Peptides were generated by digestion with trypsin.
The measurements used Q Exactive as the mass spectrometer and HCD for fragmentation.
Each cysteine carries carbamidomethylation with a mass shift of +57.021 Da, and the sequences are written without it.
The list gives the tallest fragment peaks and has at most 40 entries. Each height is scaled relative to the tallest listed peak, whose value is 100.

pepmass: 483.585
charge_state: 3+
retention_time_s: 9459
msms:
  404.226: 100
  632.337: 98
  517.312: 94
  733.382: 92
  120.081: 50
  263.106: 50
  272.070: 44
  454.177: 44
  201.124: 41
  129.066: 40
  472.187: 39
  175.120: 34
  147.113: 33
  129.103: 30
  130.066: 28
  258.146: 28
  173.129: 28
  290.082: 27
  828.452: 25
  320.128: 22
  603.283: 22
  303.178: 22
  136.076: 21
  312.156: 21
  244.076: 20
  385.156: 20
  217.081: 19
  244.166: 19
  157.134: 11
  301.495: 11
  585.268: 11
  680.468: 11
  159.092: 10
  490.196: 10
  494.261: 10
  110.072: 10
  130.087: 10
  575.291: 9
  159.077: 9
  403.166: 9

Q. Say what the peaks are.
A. 175.120 (y1); 303.178 (y2); 404.226 (y3); 517.312 (y4); 632.337 (y5); 733.382 (y6); 290.082 (b2); 403.166 (b3); 490.196 (b4); 603.283 (b5); 828.452 (y7-H2O); 272.070 (b2-H2O); 385.156 (b3-H2O); 472.187 (b4-H2O); 585.268 (b5-H2O); 575.291 (a5); 173.129 (int LS-CO); 201.124 (int LS); 217.081 (int TD)

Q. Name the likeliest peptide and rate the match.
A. ECLSLLTDLTQR - 99%

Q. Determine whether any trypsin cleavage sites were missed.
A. It has none.

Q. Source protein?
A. Nucleoporin NDC1 (NDC1, A0A8V1A6U4, Gallus gallus), residues 435 to 446.